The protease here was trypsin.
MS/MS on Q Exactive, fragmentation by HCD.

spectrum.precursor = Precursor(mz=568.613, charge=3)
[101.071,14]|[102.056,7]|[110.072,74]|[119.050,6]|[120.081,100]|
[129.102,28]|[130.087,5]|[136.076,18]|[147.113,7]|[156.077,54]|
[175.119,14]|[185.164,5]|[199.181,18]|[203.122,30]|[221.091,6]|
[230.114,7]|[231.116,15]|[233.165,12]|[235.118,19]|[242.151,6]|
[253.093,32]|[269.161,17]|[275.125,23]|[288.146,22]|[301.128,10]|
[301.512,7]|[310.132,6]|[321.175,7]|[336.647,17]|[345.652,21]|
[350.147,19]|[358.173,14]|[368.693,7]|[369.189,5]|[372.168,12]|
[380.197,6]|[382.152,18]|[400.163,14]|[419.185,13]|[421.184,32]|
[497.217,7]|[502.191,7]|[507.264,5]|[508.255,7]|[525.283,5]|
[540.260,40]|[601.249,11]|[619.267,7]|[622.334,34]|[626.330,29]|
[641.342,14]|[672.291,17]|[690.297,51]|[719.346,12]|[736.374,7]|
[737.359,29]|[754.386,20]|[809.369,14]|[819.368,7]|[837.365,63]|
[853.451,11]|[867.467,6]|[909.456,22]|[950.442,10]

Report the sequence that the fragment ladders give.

The precursor ion at m/z 568.613 carries charge 3+, so its neutral mass is 1702.817 Da.

Start at 19.018 (water plus a proton) and follow the y series from the C-terminus:
y1 156.077: +137.059 = H
y2 269.161: +113.084 = L/I
y4 525.283: +256.122 = tentatively Q + Q
y5 626.330: +101.047 = T
y6 754.386: +128.056 = Q
y7 867.467: +113.081 = L/I
Step from the final y ion to the whole peptide (MH+): 836.36 = an open gap

b ladder (N-terminus first), start = proton (1.007):
b2 275.125: +274.118 = tentatively H + H
b? 619.267: +344.142 = an open gap
b? 690.297: +71.030 = A
b? 837.365: +147.068 = F
b? 950.442: +113.077 = L/I

Reading, N- to C-terminus: <274.118><344.142>AFLQT<256.122>LH (unresolved stretches are given as masses). Any L could be I.

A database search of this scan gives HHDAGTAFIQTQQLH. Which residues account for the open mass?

Gap 274.118 -> HH (274.118)
Gap 344.142 -> DAGT (344.133)
Gap 256.122 -> QQ (256.117)
Peptide mass: 1702.818 Da (calculated).

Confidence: 99%
Annotation:
101.071 → Q immonium
110.072 → H immonium
120.081 → F immonium
156.077 → y1
230.114 → internal-QT
242.151 → internal-IQ
253.093 → internal-HD
269.161 → y2
275.125 → b2
301.128 → b6-H2O(2+)
310.132 → b6(2+)
336.647 → b7-H2O(2+)
345.652 → b7(2+)
358.173 → internal-QTQ
368.693 → y6-H2O(2+)
369.189 → y6-NH3(2+)
380.197 → y3-NH3
419.185 → b8(2+)
507.264 → y4-H2O
508.255 → y4-NH3
525.283 → y4
601.249 → b6-H2O
619.267 → b6
622.334 → y11(2+)
626.330 → y5
672.291 → b7-H2O
690.297 → b7
736.374 → y6-H2O
737.359 → y6-NH3
754.386 → y6
809.369 → a8
819.368 → b8-H2O
837.365 → b8
867.467 → y7
950.442 → b9